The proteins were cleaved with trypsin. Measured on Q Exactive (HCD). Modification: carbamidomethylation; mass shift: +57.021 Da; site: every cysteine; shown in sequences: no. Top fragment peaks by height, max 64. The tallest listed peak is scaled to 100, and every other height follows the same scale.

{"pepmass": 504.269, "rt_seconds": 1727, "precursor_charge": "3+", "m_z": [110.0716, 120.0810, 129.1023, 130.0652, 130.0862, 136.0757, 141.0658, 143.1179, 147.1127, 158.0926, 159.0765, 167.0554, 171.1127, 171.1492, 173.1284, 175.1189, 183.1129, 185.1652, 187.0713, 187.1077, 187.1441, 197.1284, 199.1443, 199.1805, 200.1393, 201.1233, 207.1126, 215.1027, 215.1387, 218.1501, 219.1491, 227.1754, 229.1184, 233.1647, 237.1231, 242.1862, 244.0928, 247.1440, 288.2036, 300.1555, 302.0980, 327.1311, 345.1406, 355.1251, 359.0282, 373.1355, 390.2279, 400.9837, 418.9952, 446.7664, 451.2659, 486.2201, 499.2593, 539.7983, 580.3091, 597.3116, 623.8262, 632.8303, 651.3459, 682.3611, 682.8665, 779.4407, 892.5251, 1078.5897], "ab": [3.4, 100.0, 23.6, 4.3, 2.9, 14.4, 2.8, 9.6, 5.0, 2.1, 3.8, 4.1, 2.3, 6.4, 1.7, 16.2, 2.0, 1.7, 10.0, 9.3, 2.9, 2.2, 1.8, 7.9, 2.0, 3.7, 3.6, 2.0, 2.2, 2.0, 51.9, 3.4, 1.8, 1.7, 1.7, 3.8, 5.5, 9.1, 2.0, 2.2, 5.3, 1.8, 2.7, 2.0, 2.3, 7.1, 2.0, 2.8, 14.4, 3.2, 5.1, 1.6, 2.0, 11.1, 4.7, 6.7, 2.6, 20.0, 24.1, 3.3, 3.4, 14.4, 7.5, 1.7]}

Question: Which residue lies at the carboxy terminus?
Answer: Arginine (R)

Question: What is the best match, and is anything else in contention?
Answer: FVADGELKAEYIR
P(correct): 0.99

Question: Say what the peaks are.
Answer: y1 (175.1189), y2 (288.2036), y3 (451.2659), y4 (580.3091), y5 (651.3459), y6 (779.4407), y6(2+) (390.2279), y7 (892.5251), y7(2+) (446.7664), y9 (1078.5897), y9(2+) (539.7983), y10(2+) (597.3116), y11(2+) (632.8303), y12(2+) (682.3611), b2 (247.1440), y1-17 (158.0926), y11-18(2+) (623.8262), a2 (219.1491), int VA-28 (143.1179), int AD-28 (159.0765), int VA (171.1127), int AD (187.0713), int KA (200.1393), int LK (242.1862), int ADG (244.0928), int GEL (300.1555), int DGE (302.0980), int ADGE (373.1355), immonium F (120.0810), immonium Y (136.0757), y12(2+)+i (682.8665)